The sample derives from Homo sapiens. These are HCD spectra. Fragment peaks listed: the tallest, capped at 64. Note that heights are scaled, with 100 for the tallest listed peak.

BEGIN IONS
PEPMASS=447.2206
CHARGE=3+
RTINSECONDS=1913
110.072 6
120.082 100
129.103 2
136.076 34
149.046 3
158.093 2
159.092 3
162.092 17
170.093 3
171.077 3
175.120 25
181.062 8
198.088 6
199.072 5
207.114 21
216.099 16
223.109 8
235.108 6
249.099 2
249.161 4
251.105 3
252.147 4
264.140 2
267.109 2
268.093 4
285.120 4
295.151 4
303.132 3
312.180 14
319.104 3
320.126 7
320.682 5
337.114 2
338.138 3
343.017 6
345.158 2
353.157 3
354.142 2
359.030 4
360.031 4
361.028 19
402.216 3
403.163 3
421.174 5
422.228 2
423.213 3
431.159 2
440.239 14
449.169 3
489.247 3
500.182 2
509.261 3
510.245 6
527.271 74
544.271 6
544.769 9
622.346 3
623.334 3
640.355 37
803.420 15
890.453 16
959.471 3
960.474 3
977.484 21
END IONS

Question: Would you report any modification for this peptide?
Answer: None.

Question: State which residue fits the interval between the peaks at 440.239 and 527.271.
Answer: With a residue mass of 87.032, serine (S) matches the gap of 87.032.

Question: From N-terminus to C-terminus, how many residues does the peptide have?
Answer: 11 residues.

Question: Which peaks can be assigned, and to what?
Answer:
175.120 → y1
312.180 → y2
440.239 → y3
527.271 → y4
264.140 → y4^2+
640.355 → y5
320.682 → y5^2+
803.420 → y6
402.216 → y6^2+
890.453 → y7
977.484 → y8
489.247 → y8^2+
235.108 → b2
158.093 → y1-NH3
295.151 → y2-NH3
422.228 → y3-H2O
423.213 → y3-NH3
509.261 → y4-H2O
510.245 → y4-NH3
622.346 → y5-H2O
623.334 → y5-NH3
959.471 → y8-H2O
544.271 → y9-H2O^2+
345.158 → b3-H2O
207.114 → a2
198.088 → internal-SQ-H2O
216.099 → internal-SQ
223.109 → internal-SY-CO
251.105 → internal-SY
285.120 → internal-SQS-H2O
303.132 → internal-SQS
320.126 → internal-SSY-H2O
338.138 → internal-SSY
353.157 → internal-SQH
110.072 → immonium H
120.082 → immonium F
136.076 → immonium Y
960.474 → y8-H2O M+1

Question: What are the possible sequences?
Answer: FSQSSYLSQHR
Posterior probability: 99%

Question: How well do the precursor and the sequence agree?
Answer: The calculated m/z is 447.2178, so the error is +6.2 ppm.

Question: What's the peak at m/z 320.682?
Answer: The ion y5^2+ gives the peak at m/z 320.682; it corresponds to the last 5 residues (LSQHR), charge 2+.